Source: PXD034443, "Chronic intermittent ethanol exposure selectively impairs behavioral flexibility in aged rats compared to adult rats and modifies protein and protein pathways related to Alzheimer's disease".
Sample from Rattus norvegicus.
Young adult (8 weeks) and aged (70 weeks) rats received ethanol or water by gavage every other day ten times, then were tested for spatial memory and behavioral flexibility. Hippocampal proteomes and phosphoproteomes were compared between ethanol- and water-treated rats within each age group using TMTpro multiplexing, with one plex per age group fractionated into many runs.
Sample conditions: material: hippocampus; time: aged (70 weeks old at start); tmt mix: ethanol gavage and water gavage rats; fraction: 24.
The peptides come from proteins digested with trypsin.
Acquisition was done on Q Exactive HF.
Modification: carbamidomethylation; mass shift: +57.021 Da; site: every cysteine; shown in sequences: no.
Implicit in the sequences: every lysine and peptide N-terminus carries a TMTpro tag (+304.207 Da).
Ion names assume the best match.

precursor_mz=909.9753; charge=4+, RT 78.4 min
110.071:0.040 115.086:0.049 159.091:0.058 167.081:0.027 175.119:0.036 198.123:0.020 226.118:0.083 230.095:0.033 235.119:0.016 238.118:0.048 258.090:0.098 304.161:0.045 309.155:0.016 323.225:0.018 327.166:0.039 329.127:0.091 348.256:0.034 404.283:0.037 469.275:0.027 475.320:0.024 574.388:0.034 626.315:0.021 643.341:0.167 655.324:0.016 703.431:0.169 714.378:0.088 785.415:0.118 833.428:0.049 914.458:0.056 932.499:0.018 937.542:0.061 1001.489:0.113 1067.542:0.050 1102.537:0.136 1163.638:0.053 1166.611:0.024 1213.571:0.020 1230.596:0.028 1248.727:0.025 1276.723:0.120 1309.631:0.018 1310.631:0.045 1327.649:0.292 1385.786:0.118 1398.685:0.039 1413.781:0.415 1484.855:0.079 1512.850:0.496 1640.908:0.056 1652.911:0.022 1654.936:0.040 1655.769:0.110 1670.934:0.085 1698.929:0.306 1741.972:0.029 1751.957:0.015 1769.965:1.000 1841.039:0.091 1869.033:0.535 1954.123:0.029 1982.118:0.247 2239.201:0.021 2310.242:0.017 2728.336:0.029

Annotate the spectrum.
175.119 = y1 | 304.161 = y2 | 643.341 = y5 | 714.378 = y6 | 785.415 = y7 | 914.458 = y8 | 1001.489 = y9 | 1102.537 = y10 | 1230.596 = y11 | 1327.649 = y12 | 1398.685 = y13 | 1655.769 = y15 | 404.283 = b1 | 475.320 = b2 | 574.388 = b3 | 703.431 = b4 | 937.542 = b6 | 469.275 = b6++ | 1163.638 = b8 | 1276.723 = b9 | 1413.781 = b10 | 1512.850 = b11 | 1698.929 = b12 | 1769.965 = b13 | 1869.033 = b14 | 1982.118 = b15 | 2239.201 = b17 | 2310.242 = b18 | 626.315 = y5-NH3 | 1213.571 = y11-NH3 | 1309.631 = y12-H2O | 1310.631 = y12-NH3 | 655.324 = y12-H2O++ | 1751.957 = b13-H2O | 1248.727 = a9 | 1385.786 = a10 | 1484.855 = a11 | 1670.934 = a12 | 1741.972 = a13 | 1841.039 = a14 | 1954.123 = a15 | 198.123 = internal PQ-CO | 226.118 = internal PQ | 230.095 = internal PC-CO | 235.119 = internal PH | 258.090 = internal PC | 309.155 = internal PQT-H2O | 327.166 = internal PQT | 329.127 = internal PCA | 110.071 = immonium H | 159.091 = immonium W

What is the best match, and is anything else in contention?
* VAVEPHPELHVWAVLPCAPQTSEAAPLEER | 99%

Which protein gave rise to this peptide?
Iron-sulfur cluster assembly factor IBA57, mitochondrial (Iba57, D4ADG2), residues 150 to 179.

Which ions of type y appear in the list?
y1, y2, y5, y6, y7, y8, y9, y10, y11, y12, y13 and y15.

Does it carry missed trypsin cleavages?
Missed sites: 0.